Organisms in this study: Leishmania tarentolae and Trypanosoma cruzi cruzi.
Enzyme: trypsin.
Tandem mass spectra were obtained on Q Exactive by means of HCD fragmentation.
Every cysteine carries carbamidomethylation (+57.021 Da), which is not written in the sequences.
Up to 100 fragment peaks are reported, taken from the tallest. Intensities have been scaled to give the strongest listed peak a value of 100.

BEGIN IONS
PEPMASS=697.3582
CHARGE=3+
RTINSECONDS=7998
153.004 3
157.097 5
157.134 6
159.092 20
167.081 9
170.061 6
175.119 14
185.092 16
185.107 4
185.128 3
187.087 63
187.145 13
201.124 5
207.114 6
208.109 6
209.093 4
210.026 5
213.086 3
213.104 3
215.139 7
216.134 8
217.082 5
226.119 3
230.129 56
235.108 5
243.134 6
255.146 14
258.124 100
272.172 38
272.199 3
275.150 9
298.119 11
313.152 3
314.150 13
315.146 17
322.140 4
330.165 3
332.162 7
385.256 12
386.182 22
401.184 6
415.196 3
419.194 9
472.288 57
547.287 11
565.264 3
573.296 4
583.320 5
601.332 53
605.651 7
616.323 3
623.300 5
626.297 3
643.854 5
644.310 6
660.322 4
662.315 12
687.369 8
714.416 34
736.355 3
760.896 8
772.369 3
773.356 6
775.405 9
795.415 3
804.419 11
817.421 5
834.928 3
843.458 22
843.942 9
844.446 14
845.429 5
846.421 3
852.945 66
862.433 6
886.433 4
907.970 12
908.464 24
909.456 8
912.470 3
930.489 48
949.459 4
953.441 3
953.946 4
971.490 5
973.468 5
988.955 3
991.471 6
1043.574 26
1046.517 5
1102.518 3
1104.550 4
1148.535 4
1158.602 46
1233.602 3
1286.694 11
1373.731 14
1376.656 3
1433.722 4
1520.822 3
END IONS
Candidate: AWQPSFSKDLSELESLPR
Probability: 0.99
Precursor error: +2.3 ppm; Intensity explained: 75%; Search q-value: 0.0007; Taxon: Leishmania tarentolae; Neutral mass: 2089.053 Da
Identified fragments:
m/z 157.10: internal PS-CO
m/z 159.09: W immonium
m/z 167.08: internal PS-H2O
m/z 175.12: y1
m/z 185.09: internal PS
m/z 201.12: internal LS
m/z 207.11: internal SF-CO
m/z 215.14: internal EL-CO
m/z 216.13: internal SK
m/z 217.08: internal SE
m/z 226.12: internal QP
m/z 230.13: a2
m/z 235.11: internal SF
m/z 243.13: internal EL
m/z 255.15: y2-NH3
m/z 258.12: b2
m/z 272.17: y2
m/z 313.15: internal QPS
m/z 314.15: internal PSF-H2O
m/z 315.15: internal WQ
m/z 322.14: internal SFS
m/z 330.17: internal LSE
m/z 332.16: internal PSF
m/z 385.26: y3
m/z 386.18: b3
m/z 419.19: internal PSFS
m/z 472.29: y4
m/z 547.29: internal PSFSK
m/z 583.32: y5-H2O
m/z 601.33: y5
m/z 643.85: y11(2+)
m/z 662.32: internal PSFSKD
m/z 687.37: y12(2+)
m/z 714.42: y6
m/z 760.90: y13(2+)
m/z 795.42: y14-H2O(2+)
m/z 804.42: y14(2+)
m/z 843.46: y7
m/z 843.94: y15-H2O(2+)
m/z 844.45: y15-H2O(2+) M+1
m/z 852.95: y15(2+)
m/z 907.97: y16-H2O(2+)
m/z 908.46: y16-NH3(2+)
m/z 930.49: y8
m/z 1043.57: y9
m/z 1158.60: y10
m/z 1286.69: y11
m/z 1373.73: y12
m/z 1376.66: b12